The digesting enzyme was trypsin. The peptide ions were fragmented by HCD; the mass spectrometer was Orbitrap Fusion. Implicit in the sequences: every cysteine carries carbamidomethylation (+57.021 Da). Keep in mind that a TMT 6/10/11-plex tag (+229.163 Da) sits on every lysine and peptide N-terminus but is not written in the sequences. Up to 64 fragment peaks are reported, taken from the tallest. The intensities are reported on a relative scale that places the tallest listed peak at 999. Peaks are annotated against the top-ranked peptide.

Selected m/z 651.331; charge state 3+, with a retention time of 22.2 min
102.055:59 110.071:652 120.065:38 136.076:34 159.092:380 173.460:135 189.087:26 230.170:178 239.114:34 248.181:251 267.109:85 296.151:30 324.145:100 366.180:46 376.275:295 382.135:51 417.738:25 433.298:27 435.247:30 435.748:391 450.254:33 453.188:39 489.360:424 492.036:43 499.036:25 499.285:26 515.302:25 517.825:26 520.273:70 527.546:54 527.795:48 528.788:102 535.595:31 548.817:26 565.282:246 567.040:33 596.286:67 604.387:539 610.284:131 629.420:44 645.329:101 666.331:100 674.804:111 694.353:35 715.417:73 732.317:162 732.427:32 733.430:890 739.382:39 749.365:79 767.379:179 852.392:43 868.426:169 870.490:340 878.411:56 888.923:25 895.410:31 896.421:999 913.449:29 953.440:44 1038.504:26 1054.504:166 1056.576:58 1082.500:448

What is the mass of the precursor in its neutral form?
1950.971 Da, calculated as (m/z − 1.00728) × 3.

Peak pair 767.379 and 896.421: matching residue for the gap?
Difference 129.042, in line with glutamate (E) (residue mass 129.043).

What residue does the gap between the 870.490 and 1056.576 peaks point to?
The interval measures 186.086 and matches tryptophan (W), residue mass 186.079.

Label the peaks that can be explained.
376.28: y1 +K
489.36: y2 +L
604.39: y3 +D
733.43: y4 +E
870.49: y5 +H
435.75: y5++
1056.58: y6 +W
528.79: y6++
694.35: y9++ +TTE
450.25: b2 +GY
565.28: b3 +D
666.33: b4 +T
767.38: b5 +T
896.42: b6 +E
1082.50: b7 +W
610.28: b8++ +H
674.80: b9++ +E
732.32: b10++ +D
715.42: y4-H2O
520.27: y6-NH3++
749.37: b5-H2O
878.41: b6-H2O
739.38: a5
868.43: a6
1054.50: a7
645.33: precursor-H2O+++
239.11: internal HE-CO
267.11: internal HE
296.15: internal WH-CO
324.15: internal WH
382.14: internal HED
453.19: internal EWH
102.06: E immonium
110.07: H immonium
136.08: Y immonium
159.09: W immonium
230.17: cleaved tag

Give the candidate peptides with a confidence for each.
GYDTTEWHEDLK
Certainty: high, 99%

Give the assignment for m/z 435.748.
That peak, m/z 435.748, is y5++: the last 5 residues (HEDLK), charge 2+.

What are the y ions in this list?
y1, y2, y3, y4, y5, y6 and y9.

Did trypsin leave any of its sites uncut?
There are none.

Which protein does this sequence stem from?
Dynein axonemal heavy chain 7 (DNAH7, Q8WXX0), residues 2370 to 2381.